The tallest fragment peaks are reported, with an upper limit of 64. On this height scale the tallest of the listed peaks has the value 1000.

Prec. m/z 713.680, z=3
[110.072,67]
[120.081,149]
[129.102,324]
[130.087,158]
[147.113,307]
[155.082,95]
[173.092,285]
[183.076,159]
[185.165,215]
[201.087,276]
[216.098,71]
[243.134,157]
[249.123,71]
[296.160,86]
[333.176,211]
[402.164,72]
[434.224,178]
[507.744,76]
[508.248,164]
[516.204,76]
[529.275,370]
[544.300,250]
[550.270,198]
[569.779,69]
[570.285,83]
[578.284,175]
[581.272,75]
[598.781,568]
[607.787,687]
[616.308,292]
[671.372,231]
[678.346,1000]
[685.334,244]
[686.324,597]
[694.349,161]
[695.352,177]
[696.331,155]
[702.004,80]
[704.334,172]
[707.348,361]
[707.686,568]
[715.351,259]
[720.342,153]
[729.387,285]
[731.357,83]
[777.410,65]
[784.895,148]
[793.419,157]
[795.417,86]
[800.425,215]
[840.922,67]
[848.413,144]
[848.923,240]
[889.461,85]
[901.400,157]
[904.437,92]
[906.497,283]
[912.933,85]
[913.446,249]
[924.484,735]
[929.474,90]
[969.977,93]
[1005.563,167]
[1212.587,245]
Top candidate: EALEQ(+0.98)KDREDFVPFTGEK (confidence 0.80); or EALEQKDREDFVPFTGEK via the M+1 peak (confidence 0.20)
Measured neutral mass: 2138.018 Da
Labelled peaks for the leading candidate: imm(F) at 120.081 | y1-H2O at 129.102 | y1-NH3 at 130.087 | y1 at 147.113 | a2 at 173.092 | b2-H2O at 183.076 | b2 at 201.087 | b3-H2O at 296.160 | y3 at 333.176 | y4 at 434.224 | internal-DRED at 516.204 | internal-Q(+0.98)KDR at 529.275 | y6 at 678.346 | p-H2O+++ at 707.686 | y12++ at 720.342 | y7 at 777.410 | y14++ at 848.923 | y15-H2O++ at 904.437 | y15++ at 913.446 | y8 at 924.484 | y16++ at 969.977

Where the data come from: The material is from Homo sapiens. The peptides come from proteins digested with trypsin. Fragmentation technique: HCD.